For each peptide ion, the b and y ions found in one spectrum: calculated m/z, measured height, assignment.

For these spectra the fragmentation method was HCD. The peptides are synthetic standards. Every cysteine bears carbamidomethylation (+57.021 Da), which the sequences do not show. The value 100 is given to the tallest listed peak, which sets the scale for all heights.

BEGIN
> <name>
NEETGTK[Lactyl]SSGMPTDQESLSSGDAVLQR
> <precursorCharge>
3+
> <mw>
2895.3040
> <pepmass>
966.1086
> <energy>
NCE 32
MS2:
> (175.119,32) "y1"
> (244.093,17) "b2"
> (303.178,12) "y2"
> (373.135,26) "b3"
> (416.262,41) "y3"
> (423.227,3) "y8 2+"
> (460.204,7) "b8 2+"
> (474.183,7) "b4"
> (523.285,3) "y10 2+"
> (531.205,2) "b5"
> (586.367,30) "y5"
> (701.394,17) "y6"
> (754.315,4) "b14 2+"
> (758.416,36) "y7"
> (818.344,13) "b15 2+"
> (832.368,17) "b7"
> (845.448,32) "y8"
> (851.916,26) "y16 2+"
> (917.436,4) "y17 2+"
> (932.480,100) "y9"
> (1045.564,11) "y10"
> (1132.596,24) "y11"
> (1194.494,11) "b11"
> (1261.638,10) "y12"
> (1389.697,4) "y13"
> (1507.622,2) "b14"
END

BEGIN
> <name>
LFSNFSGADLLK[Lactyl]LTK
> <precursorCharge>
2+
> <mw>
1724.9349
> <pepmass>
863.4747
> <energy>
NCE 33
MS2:
> (147.113,26) "y1"
> (248.160,20) "y2"
> (261.160,52) "b2"
> (361.245,28) "y3"
> (462.235,6) "b4"
> (561.361,54) "y4"
> (674.445,20) "y5"
> (787.529,24) "y6"
> (902.556,20) "y7"
> (973.593,14) "y8"
> (1030.614,58) "y9"
> (1117.646,100) "y10"
> (1264.715,27) "y11"
> (1378.758,8) "y12"
> (1465.790,30) "y13"
END

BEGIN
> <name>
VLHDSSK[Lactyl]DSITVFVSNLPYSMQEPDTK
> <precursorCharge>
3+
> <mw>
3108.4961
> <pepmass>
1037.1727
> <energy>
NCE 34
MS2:
> (147.113,15) "y1"
> (213.160,5) "b2"
> (233.126,9) "b4 2+"
> (248.160,23) "y2"
> (350.219,12) "b3"
> (460.240,47) "y4"
> (465.246,7) "b4"
> (589.283,8) "y5"
> (598.269,9) "y10 2+"
> (628.312,17) "b11 2+"
> (717.341,8) "y6"
> (839.426,11) "b7"
> (848.382,11) "y7"
> (935.414,17) "y8"
> (954.453,16) "b8"
> (1041.485,25) "b9"
> (1098.477,8) "y9"
> (1154.569,8) "b10"
> (1195.530,100) "y10"
> (1255.616,8) "b11"
> (1308.614,5) "y11"
> (1325.639,8) "b23 2+"
> (1354.685,13) "b12"
> (1501.753,8) "b13"
> (1509.689,13) "y13"
END

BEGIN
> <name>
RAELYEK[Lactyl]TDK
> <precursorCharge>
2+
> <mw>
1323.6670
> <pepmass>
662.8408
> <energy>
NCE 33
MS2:
> (147.113,59) "y1"
> (262.140,62) "y2"
> (357.188,17) "b3"
> (363.187,45) "y3"
> (470.272,20) "b4"
> (532.275,8) "b8 2+"
> (563.304,38) "y4"
> (633.336,34) "b5"
> (692.346,8) "y5"
> (762.378,100) "b6"
> (855.409,10) "y6"
> (962.494,56) "b7"
> (968.494,9) "y7"
> (1063.542,28) "b8"
> (1097.536,6) "y8"
> (1168.573,11) "y9"
> (1178.569,90) "b9"
END

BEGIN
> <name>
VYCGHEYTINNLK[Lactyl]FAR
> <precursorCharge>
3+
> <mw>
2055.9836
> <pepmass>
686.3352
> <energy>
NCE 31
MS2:
> (175.119,49) "y1"
> (246.156,29) "y2"
> (263.139,12) "b2"
> (297.174,3) "y4 2+"
> (373.650,2) "b6 2+"
> (393.224,69) "y3"
> (410.737,3) "y6 2+"
> (593.341,100) "y4"
> (706.425,39) "y5"
> (789.407,4) "y12 2+"
> (817.918,1) "y13 2+"
> (820.468,42) "y6"
> (934.510,64) "y7"
> (1148.642,11) "y9"
> (1237.531,1) "b10"
> (1440.748,7) "y11"
END

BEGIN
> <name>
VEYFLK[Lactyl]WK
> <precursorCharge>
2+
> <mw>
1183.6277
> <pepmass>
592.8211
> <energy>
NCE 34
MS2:
> (147.113,16) "y1"
> (229.118,100) "b2"
> (333.192,68) "y2"
> (392.182,13) "b3"
> (397.234,2) "y5 2+"
> (533.308,81) "y3"
> (646.392,72) "y4"
> (793.461,62) "y5"
> (956.524,96) "y6"
> (1085.567,26) "y7"
END

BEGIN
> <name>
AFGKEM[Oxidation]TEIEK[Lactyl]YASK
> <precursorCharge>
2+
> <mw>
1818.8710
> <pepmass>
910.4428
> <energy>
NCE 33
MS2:
> (147.113,26) "y1"
> (219.113,39) "b2"
> (234.145,11) "y2"
> (276.134,6) "b3"
> (404.229,6) "b4"
> (1023.482,20) "b9"
> (1039.531,100) "y8"
END